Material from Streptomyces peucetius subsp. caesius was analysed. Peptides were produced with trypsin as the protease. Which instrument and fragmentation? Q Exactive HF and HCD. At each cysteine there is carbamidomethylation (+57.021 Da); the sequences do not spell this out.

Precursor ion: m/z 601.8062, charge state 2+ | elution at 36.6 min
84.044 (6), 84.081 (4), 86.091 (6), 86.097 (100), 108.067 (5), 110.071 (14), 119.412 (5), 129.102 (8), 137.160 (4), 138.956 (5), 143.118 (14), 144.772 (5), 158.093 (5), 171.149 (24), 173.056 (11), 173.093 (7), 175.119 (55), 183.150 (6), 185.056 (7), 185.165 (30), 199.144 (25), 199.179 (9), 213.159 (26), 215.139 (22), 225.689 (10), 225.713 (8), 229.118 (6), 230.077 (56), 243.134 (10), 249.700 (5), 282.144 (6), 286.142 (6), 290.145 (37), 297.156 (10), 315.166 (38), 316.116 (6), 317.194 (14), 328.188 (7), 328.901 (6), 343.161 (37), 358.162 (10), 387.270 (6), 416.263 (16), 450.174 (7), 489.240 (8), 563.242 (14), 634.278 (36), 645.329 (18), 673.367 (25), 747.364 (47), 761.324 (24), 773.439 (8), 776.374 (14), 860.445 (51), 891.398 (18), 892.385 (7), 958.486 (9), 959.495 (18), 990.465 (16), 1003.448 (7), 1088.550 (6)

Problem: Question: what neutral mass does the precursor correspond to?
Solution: 1201.598 Da, i.e. (m/z − 1.00728) × 2.

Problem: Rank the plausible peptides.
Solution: {"DGGIILATGDDR": 0.99}

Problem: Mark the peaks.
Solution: imm(L/I) 86.097; b3 230.077; y1 175.119; y8 860.445; y7 747.364; a4 315.166; b4 343.161; y2 290.145; y6 634.278; y5 563.242; b2 173.056; internal-AT 173.093; y1-NH3 158.093
Likely co-fragmented peptide: IVVNMGVGDAAR [z=2] - b2 213.159; y3 317.194; y5 489.240; y7 645.329; y8 776.374; y11 1088.550